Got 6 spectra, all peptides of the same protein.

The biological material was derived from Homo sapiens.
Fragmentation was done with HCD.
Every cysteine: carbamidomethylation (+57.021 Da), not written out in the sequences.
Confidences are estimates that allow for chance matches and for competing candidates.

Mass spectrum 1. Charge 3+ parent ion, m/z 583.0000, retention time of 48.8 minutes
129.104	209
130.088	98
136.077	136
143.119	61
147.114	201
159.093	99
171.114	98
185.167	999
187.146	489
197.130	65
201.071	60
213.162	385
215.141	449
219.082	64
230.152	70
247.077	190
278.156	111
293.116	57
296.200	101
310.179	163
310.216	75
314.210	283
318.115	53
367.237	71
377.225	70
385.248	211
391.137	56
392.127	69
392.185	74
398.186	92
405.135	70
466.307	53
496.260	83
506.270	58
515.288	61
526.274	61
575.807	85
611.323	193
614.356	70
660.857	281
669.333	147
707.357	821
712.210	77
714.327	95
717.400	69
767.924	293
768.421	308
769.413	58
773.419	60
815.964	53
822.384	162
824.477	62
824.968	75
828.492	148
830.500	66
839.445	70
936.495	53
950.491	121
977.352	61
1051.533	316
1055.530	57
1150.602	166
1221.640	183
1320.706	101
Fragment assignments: y1-H2O = 129.104, y1-NH3 = 130.088, Imm-Y = 136.077, int VA-CO = 143.119, y1 = 147.114, Imm-W = 159.093, int VA = 171.114, a2 = 185.167, int LT-CO = 187.146, int LT-H2O = 197.130, b2 = 213.162, int LT = 215.141, int TK = 230.152, b3-H2O = 296.200, y2 = 310.179, b3 = 314.210, int TIVA = 385.248, int PNW = 398.186, y3 = 496.260, y8++ = 526.274, y9++ = 575.807, y10++ = 611.323, y11++ = 660.857, y5 = 707.357, y12++ = 717.400, y13++ = 767.924, y13++ isotope = 768.421, y6 = 822.384, y7 = 950.491, y8 = 1051.533, y9 = 1150.602, y10 = 1221.640, y11 = 1320.706
Top hit: VLTIVAVTKDPNWYK
Confidence: 0.90

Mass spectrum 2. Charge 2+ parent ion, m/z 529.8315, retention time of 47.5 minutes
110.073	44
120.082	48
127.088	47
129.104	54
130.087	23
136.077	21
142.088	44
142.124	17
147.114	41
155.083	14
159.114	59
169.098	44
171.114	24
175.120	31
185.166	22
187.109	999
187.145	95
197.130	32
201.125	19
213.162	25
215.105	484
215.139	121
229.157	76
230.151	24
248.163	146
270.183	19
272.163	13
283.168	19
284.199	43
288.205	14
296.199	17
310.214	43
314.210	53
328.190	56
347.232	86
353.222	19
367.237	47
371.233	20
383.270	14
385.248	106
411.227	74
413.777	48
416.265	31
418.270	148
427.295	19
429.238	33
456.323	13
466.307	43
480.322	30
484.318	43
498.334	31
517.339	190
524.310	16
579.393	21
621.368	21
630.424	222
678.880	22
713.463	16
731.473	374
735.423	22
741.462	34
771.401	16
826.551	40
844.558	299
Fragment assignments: y1-H2O = 129.104, y1-NH3 = 130.087, y1 = 147.114, int VA = 171.114, int VL-CO = 185.166, a2 = 187.109, int LT-CO = 187.145, int LT-H2O = 197.130, int VT = 201.125, int VL = 213.162, b2 = 215.105, int LT = 215.139, y2-H2O = 230.151, y2 = 248.163, int VAV = 270.183, int AVT = 272.163, int IVA = 284.199, int VLT-H2O = 296.199, int VLT = 314.210, b3 = 328.190, y3 = 347.232, int VAVT = 371.233, int IVAV = 383.270, int TIVA = 385.248, b4-H2O = 411.227, y8-H2O++ = 413.777, y4 = 418.270, int VLTI = 427.295, b4 = 429.238, y5 = 517.339, b5-H2O = 524.310, y6 = 630.424, y7-H2O = 713.463, y7 = 731.473, y8-H2O = 826.551, y8 = 844.558
Top hit: DVLTIVAVTK
Confidence: 0.99

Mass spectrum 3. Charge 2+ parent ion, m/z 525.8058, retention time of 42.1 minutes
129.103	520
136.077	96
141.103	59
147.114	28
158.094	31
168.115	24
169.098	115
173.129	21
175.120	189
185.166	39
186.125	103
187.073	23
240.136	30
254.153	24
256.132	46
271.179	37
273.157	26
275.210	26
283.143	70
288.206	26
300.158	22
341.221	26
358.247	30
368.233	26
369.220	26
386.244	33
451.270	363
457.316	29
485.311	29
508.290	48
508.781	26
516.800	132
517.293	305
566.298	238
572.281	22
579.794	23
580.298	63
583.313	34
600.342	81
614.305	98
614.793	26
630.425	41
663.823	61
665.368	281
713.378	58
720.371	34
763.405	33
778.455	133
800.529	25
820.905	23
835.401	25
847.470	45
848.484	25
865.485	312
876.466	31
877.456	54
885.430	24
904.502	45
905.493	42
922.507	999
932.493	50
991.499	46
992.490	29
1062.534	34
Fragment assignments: Imm-Y = 136.077, y1-NH3 = 158.094, b2-H2O = 168.115, b2-NH3 = 169.098, y1 = 175.120, b2 = 186.125, b3-NH3 = 256.132, y2-NH3 = 271.179, b3 = 273.157, y2 = 288.206, a4 = 358.247, b4-H2O = 368.233, b4-NH3 = 369.220, b4 = 386.244, y3 = 451.270, a5 = 457.316, b5 = 485.311, precursor-H2O++ = 516.800, precursor-NH3++ = 517.293, y4 = 566.298, b6-NH3 = 583.313, b6 = 600.342, y5 = 665.368, b7 = 763.405, y6 = 778.455, y7-H2O = 847.470, y7 = 865.485, y8-H2O = 904.502, y8 = 922.507
Top hit: KGSLVDYLR
Confidence: 0.99

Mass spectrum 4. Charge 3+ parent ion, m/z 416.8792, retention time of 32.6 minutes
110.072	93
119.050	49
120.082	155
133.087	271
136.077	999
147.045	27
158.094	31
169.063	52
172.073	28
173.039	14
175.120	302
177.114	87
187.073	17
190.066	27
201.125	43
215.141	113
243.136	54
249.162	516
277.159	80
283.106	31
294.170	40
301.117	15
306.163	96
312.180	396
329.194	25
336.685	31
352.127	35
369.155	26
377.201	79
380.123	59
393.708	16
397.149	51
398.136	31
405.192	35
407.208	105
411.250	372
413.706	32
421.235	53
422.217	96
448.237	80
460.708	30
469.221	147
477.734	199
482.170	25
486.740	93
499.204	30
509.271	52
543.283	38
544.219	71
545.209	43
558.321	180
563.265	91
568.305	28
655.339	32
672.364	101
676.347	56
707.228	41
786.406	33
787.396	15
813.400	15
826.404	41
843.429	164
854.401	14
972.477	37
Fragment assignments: Imm-H = 110.072, Imm-F = 120.082, Imm-Y = 136.077, y1-NH3 = 158.094, int EG-H2O = 169.063, int GN = 172.073, y1 = 175.120, int EG = 187.073, int LE-CO = 215.141, int LE = 243.136, a2 = 249.162, b2 = 277.159, int EGN-H2O = 283.106, y2-H2O = 294.170, int EGN = 301.117, y2 = 312.180, y5++ = 336.685, y6++ = 393.708, y3 = 411.250, y7-NH3++ = 413.706, y7++ = 422.217, y8-H2O++ = 477.734, y8++ = 486.740, y9++ = 543.283, y4 = 558.321, y5-NH3 = 655.339, y5 = 672.364, y6 = 786.406, y7-NH3 = 826.404, y7 = 843.429, y8 = 972.477
Top hit: YLEGNNFVHR
Confidence: 0.99

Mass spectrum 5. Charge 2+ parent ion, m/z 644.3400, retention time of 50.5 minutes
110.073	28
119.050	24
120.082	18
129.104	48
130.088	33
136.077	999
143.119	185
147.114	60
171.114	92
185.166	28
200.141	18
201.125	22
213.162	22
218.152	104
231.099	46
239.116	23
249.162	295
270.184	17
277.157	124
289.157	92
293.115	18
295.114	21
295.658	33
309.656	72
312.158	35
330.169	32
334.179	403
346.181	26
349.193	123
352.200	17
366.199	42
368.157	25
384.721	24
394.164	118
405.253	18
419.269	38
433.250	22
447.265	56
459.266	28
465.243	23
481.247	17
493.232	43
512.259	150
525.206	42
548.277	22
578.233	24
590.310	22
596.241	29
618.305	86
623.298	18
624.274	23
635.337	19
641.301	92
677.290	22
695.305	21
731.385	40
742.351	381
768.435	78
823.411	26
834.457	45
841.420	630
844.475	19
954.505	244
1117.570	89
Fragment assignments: y1-H2O = 129.104, y1-NH3 = 130.088, Imm-Y = 136.077, a2 = 143.119, y1 = 147.114, b2 = 171.114, int IV-CO = 185.166, y2-H2O = 200.141, y2-NH3 = 201.125, int IV = 213.162, y2 = 218.152, int TE = 231.099, int LY-CO = 249.162, int LY = 277.157, int EY = 293.115, int YM = 295.114, int VTE-H2O = 312.158, int VTE = 330.169, b3 = 334.179, y3 = 349.193, int TEY = 394.164, a4 = 419.269, b4 = 447.265, int VTEY = 493.232, y4 = 512.259, int TEYM = 525.206, y5-H2O = 623.298, y5-NH3 = 624.274, precursor-H2O++ = 635.337, y5 = 641.301, y6 = 742.351, y7-H2O = 823.411, y7 = 841.420, y8 = 954.505, y9 = 1117.570
Top hit: GLYIVTEYMAK
Confidence: 0.99

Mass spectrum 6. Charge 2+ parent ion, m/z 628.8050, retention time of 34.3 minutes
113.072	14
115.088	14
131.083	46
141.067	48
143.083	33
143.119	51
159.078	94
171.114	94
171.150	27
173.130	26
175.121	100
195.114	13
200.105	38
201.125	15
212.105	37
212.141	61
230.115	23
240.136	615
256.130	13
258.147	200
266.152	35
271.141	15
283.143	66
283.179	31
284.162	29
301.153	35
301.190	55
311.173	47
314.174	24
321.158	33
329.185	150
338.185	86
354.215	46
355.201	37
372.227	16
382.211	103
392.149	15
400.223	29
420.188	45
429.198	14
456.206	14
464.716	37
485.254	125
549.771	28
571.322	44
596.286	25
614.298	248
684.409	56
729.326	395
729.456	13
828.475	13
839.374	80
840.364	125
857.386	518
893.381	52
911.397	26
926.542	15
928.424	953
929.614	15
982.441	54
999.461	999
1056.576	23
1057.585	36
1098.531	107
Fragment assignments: int AA-CO = 115.088, a2 = 131.083, b2-H2O = 141.067, int AA = 143.083, int VA-CO = 143.119, b2 = 159.078, int VA = 171.114, int TV-CO = 173.130, y1 = 175.121, int AQ = 200.105, int TV = 201.125, b3-H2O = 240.136, b3 = 258.147, int AAQ = 271.141, a4 = 301.190, b4-H2O = 311.173, y2-NH3 = 321.158, b4 = 329.185, y2 = 338.185, a5 = 372.227, b5-H2O = 382.211, int DEF = 392.149, b5 = 400.223, y6-H2O++ = 420.188, y6++ = 429.198, y7-NH3++ = 456.206, y7++ = 464.716, y3 = 485.254, y9++ = 549.771, y4-H2O = 596.286, y4 = 614.298, y5 = 729.326, y6-H2O = 839.374, y6-NH3 = 840.364, y6 = 857.386, y7-NH3 = 911.397, y7 = 928.424, y8-NH3 = 982.441, y8 = 999.461, y9 = 1098.531
Top hit: GTVAAQDEFYR
Confidence: 0.99

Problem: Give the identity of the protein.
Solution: Tyrosine-protein kinase CSK (CSK, P41240).

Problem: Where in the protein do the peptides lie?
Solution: DVLTIVAVTK (34-43), VLTIVAVTKDPNWYK (35-49), GTVAAQDEFYR (175-185), GLYIVTEYMAK (261-271), KGSLVDYLR (271-279), YLEGNNFVHR (304-313).

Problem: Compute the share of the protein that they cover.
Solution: 56 of 450 residues; coverage 12%.